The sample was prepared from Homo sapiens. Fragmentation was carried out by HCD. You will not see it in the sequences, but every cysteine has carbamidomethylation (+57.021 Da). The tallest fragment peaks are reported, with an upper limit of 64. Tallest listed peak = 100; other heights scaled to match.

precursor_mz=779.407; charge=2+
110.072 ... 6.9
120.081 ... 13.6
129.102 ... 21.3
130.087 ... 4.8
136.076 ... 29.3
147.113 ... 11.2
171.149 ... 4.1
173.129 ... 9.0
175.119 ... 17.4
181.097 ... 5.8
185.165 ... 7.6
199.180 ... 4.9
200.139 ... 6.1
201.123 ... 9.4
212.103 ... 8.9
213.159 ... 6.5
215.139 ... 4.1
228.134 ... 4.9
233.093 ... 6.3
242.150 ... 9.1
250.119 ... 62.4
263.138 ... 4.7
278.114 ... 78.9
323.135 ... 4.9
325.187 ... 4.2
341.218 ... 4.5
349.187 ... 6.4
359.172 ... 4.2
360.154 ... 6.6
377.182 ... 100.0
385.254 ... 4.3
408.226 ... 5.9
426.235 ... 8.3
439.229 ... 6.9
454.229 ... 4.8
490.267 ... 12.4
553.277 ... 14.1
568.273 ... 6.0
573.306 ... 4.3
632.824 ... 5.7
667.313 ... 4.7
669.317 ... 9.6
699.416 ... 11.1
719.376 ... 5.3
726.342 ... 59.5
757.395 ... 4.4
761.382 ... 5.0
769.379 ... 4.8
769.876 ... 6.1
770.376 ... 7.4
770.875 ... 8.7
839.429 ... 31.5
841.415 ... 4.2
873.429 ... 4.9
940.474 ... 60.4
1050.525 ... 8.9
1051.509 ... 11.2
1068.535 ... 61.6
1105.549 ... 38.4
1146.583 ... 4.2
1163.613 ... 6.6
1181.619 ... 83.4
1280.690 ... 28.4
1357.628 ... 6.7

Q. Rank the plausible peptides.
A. NYVLQTLGTETYR
Chance of being right: 90%

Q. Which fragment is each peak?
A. 136.08 imm(Y), 175.12 y1, 185.17 internal VL-CO, 213.16 internal VL, 215.14 internal TL, 242.15 internal LQ, 250.12 a2, 263.14 internal YV, 278.11 b2, 341.22 internal VLQ, 349.19 a3, 359.17 b3-H2O, 360.15 b3-NH3, 377.18 b3, 439.23 y3, 490.27 b4, 568.27 y4, 669.32 y5, 719.38 b6, 726.34 y6, 839.43 y7, 940.47 y8, 1050.53 y9-H2O, 1051.51 y9-NH3, 1068.54 y9, 1163.61 y10-H2O, 1181.62 y10, 1280.69 y11

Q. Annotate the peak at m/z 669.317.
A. The peak at m/z 669.317 comes from y5, that is, the last 5 residues (TETYR), charge 1+.

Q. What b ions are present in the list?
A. b2, b3, b4 and b6.